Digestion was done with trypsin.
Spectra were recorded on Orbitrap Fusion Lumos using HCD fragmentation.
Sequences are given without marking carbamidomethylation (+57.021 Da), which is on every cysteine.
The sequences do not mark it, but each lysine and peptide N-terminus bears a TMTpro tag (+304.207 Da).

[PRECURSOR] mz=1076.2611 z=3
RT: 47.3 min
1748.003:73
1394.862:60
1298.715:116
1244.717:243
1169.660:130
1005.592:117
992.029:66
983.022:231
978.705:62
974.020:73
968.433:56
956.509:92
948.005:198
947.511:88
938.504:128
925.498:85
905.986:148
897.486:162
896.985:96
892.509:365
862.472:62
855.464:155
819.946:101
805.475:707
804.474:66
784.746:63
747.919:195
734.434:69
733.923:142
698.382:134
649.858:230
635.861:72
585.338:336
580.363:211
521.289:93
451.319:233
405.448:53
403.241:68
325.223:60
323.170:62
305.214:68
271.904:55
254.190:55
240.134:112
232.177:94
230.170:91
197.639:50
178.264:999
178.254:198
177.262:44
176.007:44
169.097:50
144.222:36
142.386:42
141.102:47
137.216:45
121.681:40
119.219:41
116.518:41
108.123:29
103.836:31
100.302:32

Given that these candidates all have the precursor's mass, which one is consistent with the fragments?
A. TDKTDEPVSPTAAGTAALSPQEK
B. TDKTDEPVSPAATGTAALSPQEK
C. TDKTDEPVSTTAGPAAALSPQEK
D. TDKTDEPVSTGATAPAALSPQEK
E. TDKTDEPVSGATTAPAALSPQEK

E (TDKTDEPVSGATTAPAALSPQEK).

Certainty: 99%
Assignments: 451.32 = y1, 580.36 = y2, 805.48 = y4, 403.24 = y4^2, 892.51 = y5, 1005.59 = y6, 1244.72 = y9, 521.29 = b2, 1169.66 = b5, 585.34 = b5^2, 1298.72 = b6, 649.86 = b6^2, 698.38 = b7^2, 747.92 = b8^2, 819.95 = b10^2, 855.46 = b11^2, 905.99 = b12^2, 956.51 = b13^2, 992.03 = b14^2, 896.99 = b12-H2O^2, 947.51 = b13-H2O^2, 948.01 = b13-NH3^2, 983.02 = b14-H2O^2, 141.10 = int. AP-CO, 169.10 = int. AP, 240.13 = int. APA, 305.21 = whole tag, 897.49 = b12-H2O^2 13C